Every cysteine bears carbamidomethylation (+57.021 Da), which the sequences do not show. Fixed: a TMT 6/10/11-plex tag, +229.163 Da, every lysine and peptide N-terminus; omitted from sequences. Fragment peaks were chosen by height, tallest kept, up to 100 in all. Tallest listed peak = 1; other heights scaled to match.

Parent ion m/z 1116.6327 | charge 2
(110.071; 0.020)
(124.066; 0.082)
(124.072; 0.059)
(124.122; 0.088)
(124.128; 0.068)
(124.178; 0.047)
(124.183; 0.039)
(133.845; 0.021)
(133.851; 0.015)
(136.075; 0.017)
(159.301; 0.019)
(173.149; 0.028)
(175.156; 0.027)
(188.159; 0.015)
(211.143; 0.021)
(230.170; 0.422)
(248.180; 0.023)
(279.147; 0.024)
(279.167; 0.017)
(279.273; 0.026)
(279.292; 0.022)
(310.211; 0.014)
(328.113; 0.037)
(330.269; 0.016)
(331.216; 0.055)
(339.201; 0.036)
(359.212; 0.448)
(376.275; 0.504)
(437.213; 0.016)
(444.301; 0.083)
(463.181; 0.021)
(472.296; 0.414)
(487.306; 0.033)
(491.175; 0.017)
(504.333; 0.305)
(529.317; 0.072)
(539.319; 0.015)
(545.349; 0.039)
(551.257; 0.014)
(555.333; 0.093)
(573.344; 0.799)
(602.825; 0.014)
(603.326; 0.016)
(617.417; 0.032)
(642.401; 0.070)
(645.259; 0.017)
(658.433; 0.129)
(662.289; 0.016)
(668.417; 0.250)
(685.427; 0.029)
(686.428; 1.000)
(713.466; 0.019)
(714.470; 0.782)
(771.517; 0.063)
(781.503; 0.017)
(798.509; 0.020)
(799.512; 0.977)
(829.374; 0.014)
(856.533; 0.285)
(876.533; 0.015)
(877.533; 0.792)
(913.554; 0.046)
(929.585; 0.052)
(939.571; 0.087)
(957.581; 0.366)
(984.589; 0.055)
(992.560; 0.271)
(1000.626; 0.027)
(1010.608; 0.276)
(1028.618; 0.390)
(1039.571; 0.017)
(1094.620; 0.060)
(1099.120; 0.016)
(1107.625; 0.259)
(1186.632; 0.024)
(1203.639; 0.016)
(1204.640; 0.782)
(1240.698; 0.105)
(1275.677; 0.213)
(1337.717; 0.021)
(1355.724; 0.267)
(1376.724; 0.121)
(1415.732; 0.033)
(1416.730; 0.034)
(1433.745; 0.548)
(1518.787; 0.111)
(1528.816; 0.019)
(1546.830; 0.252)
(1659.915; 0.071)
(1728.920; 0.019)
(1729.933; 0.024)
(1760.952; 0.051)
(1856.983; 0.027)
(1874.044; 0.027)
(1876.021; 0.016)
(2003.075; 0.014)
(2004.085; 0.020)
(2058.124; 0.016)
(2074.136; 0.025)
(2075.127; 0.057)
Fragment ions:
136.075: Y immonium
211.143: internal PL
230.170: cleaved tag
328.113: internal PDD
331.216: a1
339.201: internal PLQ
359.212: b1
376.275: y1
444.301: a2
472.296: b2
487.306: y2-NH3
491.175: internal PDDY
504.333: y2
545.349: a3
555.333: b3-H2O
573.344: b3
602.825: y8++
603.326: y8++ isotope
617.417: y3
658.433: a4
668.417: b4-H2O
686.428: b4
714.470: y4
771.517: a5
781.503: b5-H2O
799.512: b5
856.533: b6
877.533: y5
929.585: a7
939.571: b7-H2O
957.581: b7
992.560: y6
1000.626: a8
1010.608: b8-H2O
1028.618: b8
1107.625: p-H2O++
1186.632: y8-H2O
1204.640: y8
1240.698: b10
1275.677: y9
1337.717: b11-H2O
1355.724: b11
1376.724: y10
1415.732: y11-H2O
1416.730: y11-NH3
1433.745: y11
1518.787: b12
1528.816: y12-H2O
1546.830: y12
1659.915: y13
1728.920: b14
1729.933: b14 isotope
1760.952: y14
1856.983: b15
1874.044: y15
Match: ELTIIGTAPDDYPLQK (99%)
Chemical formula: C96[13C]8H168N20[15N]2O31
Precursor error: +2.4 ppm
Explained intensity: 90%
Cleavages seen: 14 of 15
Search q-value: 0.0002
Precursor neutral mass: 2231.251 Da
Residues whose order the peaks leave open: P9-D10

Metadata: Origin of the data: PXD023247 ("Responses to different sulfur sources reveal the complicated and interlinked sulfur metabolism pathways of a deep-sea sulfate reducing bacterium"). The sample was prepared from Oceanidesulfovibrio marinus. The sample: run type: fraction series; strain: CS1; material: cells. Digestion was done with trypsin. The instrument was Q Exactive Plus, and the fragmentation method was HCD.